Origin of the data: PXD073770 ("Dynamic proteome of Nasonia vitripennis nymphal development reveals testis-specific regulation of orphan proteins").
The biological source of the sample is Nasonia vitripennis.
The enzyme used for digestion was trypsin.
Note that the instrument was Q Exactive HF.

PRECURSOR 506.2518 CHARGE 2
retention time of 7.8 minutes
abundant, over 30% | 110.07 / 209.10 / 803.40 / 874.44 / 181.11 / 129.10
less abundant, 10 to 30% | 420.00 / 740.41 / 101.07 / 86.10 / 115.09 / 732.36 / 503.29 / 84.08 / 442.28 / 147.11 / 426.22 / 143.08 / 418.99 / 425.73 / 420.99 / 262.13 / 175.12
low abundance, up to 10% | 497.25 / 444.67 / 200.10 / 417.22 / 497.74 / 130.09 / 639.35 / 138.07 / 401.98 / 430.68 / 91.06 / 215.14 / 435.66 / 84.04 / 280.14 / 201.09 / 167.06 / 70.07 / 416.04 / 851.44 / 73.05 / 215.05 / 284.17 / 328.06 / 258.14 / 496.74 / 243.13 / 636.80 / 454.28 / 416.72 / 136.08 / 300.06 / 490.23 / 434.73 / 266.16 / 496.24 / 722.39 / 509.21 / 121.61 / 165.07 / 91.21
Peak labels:
110.07  imm(H)
209.10  b2
803.40  y8
874.44  y9
181.11  a2
101.07  imm(Q)
86.10  imm(L/I)
115.09  AA-CO internal
732.36  y7
503.29  y4
143.08  AA internal
262.13  b3-H2O
175.12  y1
497.25  parent-H2O 2+
200.10  AAG internal
497.74  parent-NH3 2+
84.04  imm(Q-NH3)
280.14  b3
509.21  b6
Call: HAAGGDISQR
Estimated confidence: firm, 99%
Elemental formula: C40H66N16O15; Monoisotopic mass: 1010.4894 Da; Precursor error: -0.3 ppm; Intensity explained: 59%; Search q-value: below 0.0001; Observed mass: 1010.489 Da; Residues the ladder does not order: G4-D6, I7-Q9